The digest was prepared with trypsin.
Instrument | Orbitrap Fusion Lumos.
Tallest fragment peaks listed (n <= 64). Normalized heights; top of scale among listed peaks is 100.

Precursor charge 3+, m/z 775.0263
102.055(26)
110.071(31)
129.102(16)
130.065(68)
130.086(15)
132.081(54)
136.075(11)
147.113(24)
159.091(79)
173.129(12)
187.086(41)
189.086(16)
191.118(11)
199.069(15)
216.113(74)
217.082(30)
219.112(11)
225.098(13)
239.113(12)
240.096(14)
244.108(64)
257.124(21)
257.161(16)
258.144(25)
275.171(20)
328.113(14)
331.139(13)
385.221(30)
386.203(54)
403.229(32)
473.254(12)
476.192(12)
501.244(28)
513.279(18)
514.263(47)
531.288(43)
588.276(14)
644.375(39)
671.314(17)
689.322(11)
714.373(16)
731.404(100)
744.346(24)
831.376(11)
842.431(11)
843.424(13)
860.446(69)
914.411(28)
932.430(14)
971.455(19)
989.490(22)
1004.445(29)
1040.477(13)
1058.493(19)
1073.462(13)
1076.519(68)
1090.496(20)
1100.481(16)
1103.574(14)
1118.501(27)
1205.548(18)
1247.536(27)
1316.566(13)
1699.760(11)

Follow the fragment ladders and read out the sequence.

The 3+ precursor at m/z 775.0263 corresponds to a neutral mass of 2322.057 Da.

y ions: C-terminus first, starting mass water plus a proton (19.018):
y1 147.113: +128.095 = K
y2 275.171: +128.058 = Q
y3 403.229: +128.058 = Q
y4 531.288: +128.059 = Q
y5 644.375: +113.087 = L/I
y6 731.404: +87.029 = S
y7 860.446: +129.042 = E
y8 989.490: +129.044 = E
y9 1076.519: +87.029 = S
Spacing between the final y ion and MH+: 1246.55 = residues not identified by this step

b-ion series, N-terminus onward, starting at 1.007 (a proton):
b2 244.108: +243.101 = a gap that may be D + Q, or E + N, or G + W (this step gives no order)
b3 331.139: +87.031 = S
b 744.346: +413.207 = residues not identified by this step
b 831.376: +87.030 = S
b 932.430: +101.054 = T
b 1118.501: +186.071 = W
b 1247.536: +129.035 = E

Result: (243.101 Da)S(413.207 Da)STWESEESLQQQK, incomplete where a mass is shown. Any L could be I.

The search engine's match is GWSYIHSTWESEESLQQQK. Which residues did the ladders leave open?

243.101: GW, 243.101 by calculation
413.207: YIH, 413.206 by calculation
Total: 2322.055 Da calculated, 2322.057 Da from the precursor.

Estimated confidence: 99%
Annotation:
- Imm-E, 102.06
- Imm-H, 110.07
- y1-H2O, 129.10
- y1-NH3, 130.09
- Imm-Y, 136.08
- y1, 147.11
- Imm-W, 159.09
- int. ST, 189.09
- int. ES-H2O, 199.07
- a2, 216.11
- int. ES, 217.08
- int. HS, 225.10
- b2, 244.11
- int. QQ, 257.12
- y2-H2O, 257.16
- y2-NH3, 258.14
- y2, 275.17
- b3, 331.14
- y3-H2O, 385.22
- y3-NH3, 386.20
- y3, 403.23
- b4-H2O, 476.19
- int. SYIH, 501.24
- y4-H2O, 513.28
- y4-NH3, 514.26
- y4, 531.29
- y5, 644.38
- y6-NH3, 714.37
- y6, 731.40
- b6, 744.35
- b7, 831.38
- y7-H2O, 842.43
- y7-NH3, 843.42
- y7, 860.45
- b8-H2O, 914.41
- b8, 932.43
- y8, 989.49
- y17++, 1040.48
- y9, 1076.52
- b9, 1118.50
- b10, 1247.54
- b11-H2O, 1316.57
- y14-NH3, 1699.76